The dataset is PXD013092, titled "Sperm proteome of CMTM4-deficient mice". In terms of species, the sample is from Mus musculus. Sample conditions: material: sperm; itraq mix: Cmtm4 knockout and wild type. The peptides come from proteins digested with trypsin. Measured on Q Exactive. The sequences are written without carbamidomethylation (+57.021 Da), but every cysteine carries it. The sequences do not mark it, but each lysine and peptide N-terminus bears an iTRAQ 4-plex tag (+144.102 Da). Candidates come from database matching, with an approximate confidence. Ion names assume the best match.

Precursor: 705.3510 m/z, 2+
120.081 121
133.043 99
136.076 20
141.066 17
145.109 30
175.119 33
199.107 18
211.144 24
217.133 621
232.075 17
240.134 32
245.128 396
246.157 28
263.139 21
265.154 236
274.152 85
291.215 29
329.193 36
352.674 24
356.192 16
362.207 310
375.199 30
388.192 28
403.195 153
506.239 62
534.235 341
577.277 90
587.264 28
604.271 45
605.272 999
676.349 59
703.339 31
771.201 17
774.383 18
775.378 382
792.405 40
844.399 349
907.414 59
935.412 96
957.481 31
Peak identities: [(265.154, "y2"), (362.207, "y3"), (274.152, "b1"), (403.195, "b2"), (534.235, "b3"), (605.272, "b4"), (775.378, "b6"), (935.412, "b7"), (587.264, "b4-H2O"), (246.157, "a1"), (375.199, "a2"), (506.239, "a3"), (577.277, "a4"), (907.414, "a7"), (211.144, "LP internal"), (217.133, "PF-CO internal"), (232.075, "AC internal"), (245.128, "PF internal"), (120.081, "imm. F"), (133.043, "imm. C(cam)"), (145.109, "tag ion")]
Call: EEMAVACLPFV (0.99)
Elemental formula: C60[13C]3H100N13[15N]O18S2
Mass error: +1.6 ppm
Intensity explained: 83%
Backbone bonds with an ion: 8 of 10
Protein match: Insulin-like peptide INSL6 (Insl6, Q9QY05)
Organism: Mus musculus
Precursor neutral mass: 1408.687 Da
Stretches of unproven order: V5-A6, F10-V11